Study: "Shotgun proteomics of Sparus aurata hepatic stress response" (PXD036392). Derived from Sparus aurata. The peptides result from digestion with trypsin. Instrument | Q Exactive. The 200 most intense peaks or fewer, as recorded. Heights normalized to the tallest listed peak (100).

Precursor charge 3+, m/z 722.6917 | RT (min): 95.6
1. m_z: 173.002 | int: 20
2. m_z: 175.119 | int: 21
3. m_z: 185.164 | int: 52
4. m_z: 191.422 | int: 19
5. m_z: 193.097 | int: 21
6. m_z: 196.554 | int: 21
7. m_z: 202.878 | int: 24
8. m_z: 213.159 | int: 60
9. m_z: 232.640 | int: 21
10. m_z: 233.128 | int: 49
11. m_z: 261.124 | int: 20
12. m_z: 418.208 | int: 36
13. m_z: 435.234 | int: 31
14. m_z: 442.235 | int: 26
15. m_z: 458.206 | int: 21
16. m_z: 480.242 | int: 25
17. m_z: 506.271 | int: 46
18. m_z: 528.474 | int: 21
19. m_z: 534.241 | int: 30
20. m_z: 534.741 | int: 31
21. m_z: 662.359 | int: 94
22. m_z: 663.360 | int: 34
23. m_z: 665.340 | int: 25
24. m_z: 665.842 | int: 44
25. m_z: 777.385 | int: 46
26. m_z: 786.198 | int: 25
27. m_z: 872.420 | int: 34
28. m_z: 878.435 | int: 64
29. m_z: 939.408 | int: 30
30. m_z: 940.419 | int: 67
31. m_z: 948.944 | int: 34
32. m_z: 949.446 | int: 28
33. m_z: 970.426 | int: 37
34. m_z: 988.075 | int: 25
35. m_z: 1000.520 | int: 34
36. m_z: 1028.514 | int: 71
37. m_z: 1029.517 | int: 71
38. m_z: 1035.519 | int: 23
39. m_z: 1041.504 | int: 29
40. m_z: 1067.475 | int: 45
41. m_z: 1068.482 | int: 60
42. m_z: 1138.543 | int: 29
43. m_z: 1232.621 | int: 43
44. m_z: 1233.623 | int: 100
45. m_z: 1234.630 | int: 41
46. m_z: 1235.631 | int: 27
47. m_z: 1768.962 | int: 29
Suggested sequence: GVLTGRWEEPYTDGVAPYR
Assignment confidence: secure
Alternatives: nothing close
Modified residues: none; Elemental formula: C98H144N26O30; Monoisotopic mass: 2165.0542 Da; Cleavages seen: 9 of 18; Protein: protein-glutamine gamma-glutamyltransferase (tgm2l, A0A671VEC6); Neutral mass: 2165.053 Da
Fragment annotation:
| m/z | ion |
|---|---|
| 175.119 | y1 |
| 418.208 | y3-NH3 |
| 435.234 | y3 |
| 506.271 | y4 |
| 662.359 | y6 |
| 663.360 | y6 M+1 |
| 777.385 | y7 |
| 878.435 | y8 |
| 948.944 | y16(2+) |
| 949.446 | y16(2+) M+1 |
| 1000.520 | a9 |
| 1028.514 | b9 |
| 1029.517 | b9 M+1 |
| 1041.504 | y9 |
| 1138.543 | y10 |